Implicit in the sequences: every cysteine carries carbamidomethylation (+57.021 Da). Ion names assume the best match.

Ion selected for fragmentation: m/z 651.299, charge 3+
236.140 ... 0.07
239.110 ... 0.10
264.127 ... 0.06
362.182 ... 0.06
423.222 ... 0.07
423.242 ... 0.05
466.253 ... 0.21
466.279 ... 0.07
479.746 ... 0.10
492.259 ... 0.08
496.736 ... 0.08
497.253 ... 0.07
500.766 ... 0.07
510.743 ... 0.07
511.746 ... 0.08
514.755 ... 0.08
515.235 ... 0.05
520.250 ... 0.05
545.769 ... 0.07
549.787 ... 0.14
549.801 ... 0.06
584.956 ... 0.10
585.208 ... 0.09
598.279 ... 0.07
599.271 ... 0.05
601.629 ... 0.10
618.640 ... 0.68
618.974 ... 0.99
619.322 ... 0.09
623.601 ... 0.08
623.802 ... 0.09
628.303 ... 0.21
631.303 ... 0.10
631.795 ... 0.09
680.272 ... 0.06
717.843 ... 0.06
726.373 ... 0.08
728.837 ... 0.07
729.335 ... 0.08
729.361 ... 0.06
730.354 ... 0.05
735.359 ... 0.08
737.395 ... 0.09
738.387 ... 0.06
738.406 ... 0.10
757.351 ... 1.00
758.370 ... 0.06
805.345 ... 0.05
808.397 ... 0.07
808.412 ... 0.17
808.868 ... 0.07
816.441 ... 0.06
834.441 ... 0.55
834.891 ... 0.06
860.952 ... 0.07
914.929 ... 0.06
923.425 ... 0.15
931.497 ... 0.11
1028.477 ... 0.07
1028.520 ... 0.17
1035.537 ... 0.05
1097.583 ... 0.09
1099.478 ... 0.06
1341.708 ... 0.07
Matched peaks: 423.24 = y3 | 737.40 = y7 | 834.44 = y8 | 931.50 = y9 | 466.25 = y9++ | 598.28 = y11++ | 239.11 = b2 | 515.24 = b4 | 628.30 = b5 | 757.35 = b6 | 680.27 = b12++ | 816.44 = y8-H2O | 500.77 = y10-H3PO4++ | 1097.58 = y11-H3PO4 | 808.41 = y15-H3PO4++ | 923.43 = b8-H3PO4 | 510.74 = b9-H3PO4++ | 631.30 = b12-H3PO4++ | 618.64 = precursor-H3PO4+++ | 618.97 = precursor-H3PO4+++ 13C
What it could be:
1. THFELEPS(ph)PPSGLGFTR [almost certain]
Modifications: phosphorylation on S8
Monoisotopic mass: 1950.8877 Da
Intensity explained: 59%
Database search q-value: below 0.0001
Protein's organism: Homo sapiens
Observed mass: 1950.875 Da
Residues the ladder does not order: T1-H2, F3-E4, P7-S8, S11-G12, L13-G14, F15-R17

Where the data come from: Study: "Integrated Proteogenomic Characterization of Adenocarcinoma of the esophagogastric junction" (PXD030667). The sample analysed here came from Homo sapiens. The protease here was trypsin. Source instrument: autoflex.